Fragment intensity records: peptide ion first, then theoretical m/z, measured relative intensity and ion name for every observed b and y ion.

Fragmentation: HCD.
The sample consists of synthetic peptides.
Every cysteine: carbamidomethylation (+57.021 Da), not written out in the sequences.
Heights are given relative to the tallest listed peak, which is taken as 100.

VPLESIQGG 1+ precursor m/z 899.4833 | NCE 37
133.061 4 y2
197.128 100 b2
261.119 20 y3
310.213 38 b3
374.203 1 y4
439.255 77 b4
526.287 50 b5
639.371 5 b6
767.430 2 b7
800.415 3 y8

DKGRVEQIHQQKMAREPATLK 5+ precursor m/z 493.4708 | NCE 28
147.113 62 y1
260.197 10 y2
343.185 9 b6^2
355.193 11 b9^3
397.879 17 b10^3
407.214 9 b7^2
440.565 12 b11^3
467.594 19 y12^3
483.264 25 b12^3
508.781 18 y9^2
513.280 16 y13^3
529.334 13 y5
532.286 56 b9^2
550.623 17 b14^3
572.829 28 y10^2
636.858 31 y11^2
700.888 28 y12^2
701.701 45 b18^3
735.383 100 b19^3

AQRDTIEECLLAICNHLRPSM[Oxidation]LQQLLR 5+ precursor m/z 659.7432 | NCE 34
175.119 31 y1
200.103 7 b2
236.119 3 b4^2
286.643 10 b5^2
288.203 8 y2
343.185 2 b6^2
356.204 7 b3
401.287 6 y3
407.706 13 b7^2
471.231 18 b4
472.228 16 b8^2
503.289 3 y12^3
529.346 8 y4
541.303 3 y13^3
551.308 6 y9^2
552.243 5 b9^2
572.279 100 b5
594.647 30 y14^3
629.358 30 y10^2
632.342 55 y15^3
656.021 71 y16^3
665.327 3 b11^2
685.363 89 b6
685.900 26 y11^2
693.715 69 y17^3
731.410 18 y18^3
754.430 23 y12^2
784.754 8 y19^3
811.451 30 y13^2
814.405 64 b7
891.467 72 y14^2
917.524 11 y7
943.448 42 b8
948.009 36 y15^2
983.527 72 y16^2
1040.069 28 y17^2
1096.611 7 y18^2
1101.609 7 y9
1103.479 13 b9
1216.563 5 b10

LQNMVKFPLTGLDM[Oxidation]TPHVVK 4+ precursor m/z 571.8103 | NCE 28
147.113 34 y1
242.150 100 b2
246.181 32 y2
290.184 10 y5^2
345.250 14 y3
356.193 25 b3
405.213 14 y11^3
414.226 15 y7^2
431.236 7 b7^2
471.739 28 y8^2
475.259 30 y13^3
479.763 10 b8^2
482.309 10 y4
487.233 12 b4
524.281 10 y14^3
528.281 20 y9^2
536.305 2 b9^2
556.792 43 y10^2
566.980 10 y15^3
579.361 55 y5
586.302 15 b5
607.316 78 y11^2
643.683 3 y17^3
647.330 4 b17^3
663.858 15 y12^2
680.409 34 y6
681.697 50 y18^3
712.384 54 y13^2
713.376 24 b19^3
714.397 4 b6
785.919 28 y14^2
827.444 32 y7
849.966 21 y15^2
861.465 23 b7
899.500 18 y16^2
942.471 54 y8
1112.577 16 y10
1213.625 9 y11

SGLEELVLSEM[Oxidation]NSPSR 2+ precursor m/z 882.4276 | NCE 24
175.119 3 y1
258.145 11 b3
262.151 2 y2
359.204 30 y3
387.187 15 b4
446.236 12 y4
516.230 26 b5
560.279 9 y5
568.274 1 y10^2
624.816 1 y11^2
629.314 48 b6
707.314 16 y6
728.383 53 b7
753.859 2 y13^2
810.401 1 y14^2
836.357 27 y7
841.467 23 b8
923.389 94 y8
928.499 7 b9
1036.473 100 y9
1057.541 1 b10
1135.541 49 y10
1204.577 2 b11
1248.625 19 y11
1318.620 2 b12
1377.668 10 y12
1405.651 5 b13
1506.710 3 y13

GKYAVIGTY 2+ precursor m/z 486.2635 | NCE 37
182.081 100 y1
186.124 26 b2
283.129 24 y2
340.150 3 y3
349.187 10 b3
420.224 18 b4
453.234 1 y4
519.293 20 b5
552.303 1 y5
632.377 5 b6
689.398 3 b7
790.446 1 b8